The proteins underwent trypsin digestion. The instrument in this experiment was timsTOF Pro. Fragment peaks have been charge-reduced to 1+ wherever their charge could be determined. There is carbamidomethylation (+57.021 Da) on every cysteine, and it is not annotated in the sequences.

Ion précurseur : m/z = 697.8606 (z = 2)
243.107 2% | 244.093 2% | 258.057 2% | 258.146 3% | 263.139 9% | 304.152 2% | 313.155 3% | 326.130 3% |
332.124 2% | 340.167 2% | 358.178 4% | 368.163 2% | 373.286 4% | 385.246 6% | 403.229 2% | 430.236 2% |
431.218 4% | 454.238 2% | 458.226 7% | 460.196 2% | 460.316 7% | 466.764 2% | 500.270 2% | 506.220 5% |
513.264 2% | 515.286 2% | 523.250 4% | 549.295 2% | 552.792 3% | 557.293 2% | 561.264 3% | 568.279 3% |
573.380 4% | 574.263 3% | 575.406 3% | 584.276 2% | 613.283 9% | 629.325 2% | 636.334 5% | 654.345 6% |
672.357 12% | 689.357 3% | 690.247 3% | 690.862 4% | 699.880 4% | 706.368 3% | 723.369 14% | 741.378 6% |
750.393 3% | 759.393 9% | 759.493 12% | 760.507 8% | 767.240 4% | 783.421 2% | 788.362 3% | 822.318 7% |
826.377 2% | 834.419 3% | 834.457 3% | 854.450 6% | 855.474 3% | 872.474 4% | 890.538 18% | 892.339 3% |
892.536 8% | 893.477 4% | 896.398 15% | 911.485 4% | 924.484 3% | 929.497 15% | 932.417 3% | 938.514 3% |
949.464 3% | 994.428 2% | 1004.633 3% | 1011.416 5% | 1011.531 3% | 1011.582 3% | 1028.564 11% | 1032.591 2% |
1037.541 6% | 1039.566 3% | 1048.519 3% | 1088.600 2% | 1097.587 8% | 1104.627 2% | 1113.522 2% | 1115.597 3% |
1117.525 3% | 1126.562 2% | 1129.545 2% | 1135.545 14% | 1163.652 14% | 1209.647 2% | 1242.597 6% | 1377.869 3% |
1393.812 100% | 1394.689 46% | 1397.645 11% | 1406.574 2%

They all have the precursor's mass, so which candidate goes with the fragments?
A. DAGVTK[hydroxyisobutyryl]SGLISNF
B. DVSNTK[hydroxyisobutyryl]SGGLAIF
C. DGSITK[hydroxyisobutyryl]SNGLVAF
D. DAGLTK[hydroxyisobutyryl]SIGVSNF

D
Match counts for b and y ions: 3 for A, 1 for B, 0 for C and 11 for D.

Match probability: 90%
Matched peaks: y5 (523.250); y6 (636.334); y7 (723.369); b3 (244.093); b5 (458.226); b6 (672.357); b7 (759.393); b8 (872.474); b9 (929.497); b10 (1028.564); b11 (1115.597); b6-H2O (654.345); b7-H2O (741.378); b9-H2O (911.485); b10-NH3 (1011.531); b11-H2O (1097.587); b11-H2O^2 (549.295); internal SIG (258.146)